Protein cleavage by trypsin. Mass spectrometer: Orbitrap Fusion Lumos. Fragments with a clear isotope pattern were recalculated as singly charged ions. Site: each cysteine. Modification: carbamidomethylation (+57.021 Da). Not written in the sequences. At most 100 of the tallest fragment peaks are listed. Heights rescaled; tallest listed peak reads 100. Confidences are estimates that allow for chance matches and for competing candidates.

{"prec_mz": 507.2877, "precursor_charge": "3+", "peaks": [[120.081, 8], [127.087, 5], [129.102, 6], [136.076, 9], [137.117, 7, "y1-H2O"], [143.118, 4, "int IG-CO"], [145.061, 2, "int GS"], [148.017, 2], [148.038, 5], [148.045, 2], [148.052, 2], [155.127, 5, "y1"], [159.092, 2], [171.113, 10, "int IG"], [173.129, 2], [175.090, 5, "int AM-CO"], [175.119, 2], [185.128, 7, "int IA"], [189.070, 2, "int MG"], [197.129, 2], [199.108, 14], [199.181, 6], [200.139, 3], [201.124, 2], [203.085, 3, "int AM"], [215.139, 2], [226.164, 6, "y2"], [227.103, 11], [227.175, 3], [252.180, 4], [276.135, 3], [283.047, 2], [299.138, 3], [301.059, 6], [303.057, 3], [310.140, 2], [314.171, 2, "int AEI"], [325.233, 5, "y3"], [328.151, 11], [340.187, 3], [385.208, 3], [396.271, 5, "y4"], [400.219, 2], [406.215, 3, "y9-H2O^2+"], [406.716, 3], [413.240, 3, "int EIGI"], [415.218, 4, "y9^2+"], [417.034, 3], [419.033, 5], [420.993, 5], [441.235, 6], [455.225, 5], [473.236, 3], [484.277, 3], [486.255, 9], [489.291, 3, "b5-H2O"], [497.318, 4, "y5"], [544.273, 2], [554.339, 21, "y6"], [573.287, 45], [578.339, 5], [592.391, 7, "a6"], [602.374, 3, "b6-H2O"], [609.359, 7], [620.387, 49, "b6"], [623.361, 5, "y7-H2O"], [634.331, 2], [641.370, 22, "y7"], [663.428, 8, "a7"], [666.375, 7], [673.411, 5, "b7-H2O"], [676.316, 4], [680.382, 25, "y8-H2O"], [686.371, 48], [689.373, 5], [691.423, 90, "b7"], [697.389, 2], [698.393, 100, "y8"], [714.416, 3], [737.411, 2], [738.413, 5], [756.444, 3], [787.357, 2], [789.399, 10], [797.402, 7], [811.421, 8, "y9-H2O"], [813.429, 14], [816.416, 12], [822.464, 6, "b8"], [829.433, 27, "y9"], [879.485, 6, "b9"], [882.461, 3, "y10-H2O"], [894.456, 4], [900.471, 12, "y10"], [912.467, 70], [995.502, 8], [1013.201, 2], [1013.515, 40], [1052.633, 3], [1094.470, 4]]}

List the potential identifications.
{"K[Label:13C(6)15N(2)]AEIGIAMGSGTAVAK[Label:13C(6)15N(2)]": "99%"}

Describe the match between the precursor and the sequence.
By calculation the m/z is 507.2876, which means an error of +0.1 ppm.